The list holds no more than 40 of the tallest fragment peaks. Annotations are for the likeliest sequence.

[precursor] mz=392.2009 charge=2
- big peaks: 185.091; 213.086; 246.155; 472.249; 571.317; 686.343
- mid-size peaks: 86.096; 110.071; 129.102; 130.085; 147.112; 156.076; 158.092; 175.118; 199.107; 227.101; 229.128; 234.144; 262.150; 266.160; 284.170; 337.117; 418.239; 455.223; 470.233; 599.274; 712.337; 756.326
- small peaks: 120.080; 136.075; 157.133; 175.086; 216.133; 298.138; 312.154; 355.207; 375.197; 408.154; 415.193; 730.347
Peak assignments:
175.118  y1 +R
246.155  y2 +A
375.197  y3 +E
472.249  y4 +P
571.317  y5 +V
686.343  y6 +D
213.086  b2 +PD
312.154  b3 +V
158.092  y1-17
229.128  y2-17
455.223  y4-17
185.091  a2
199.107  int PE-28
227.101  int PE
298.138  int PEA
Candidate: PDVPEAR - almost certain, 99%
Molecular formula: C33H54N10O12
Error: -6.4 ppm
Share of listed intensity explained: 58%
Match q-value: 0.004

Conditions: Peptides were produced with trypsin as the protease. Spectra were recorded on Orbitrap Fusion Lumos using HCD fragmentation.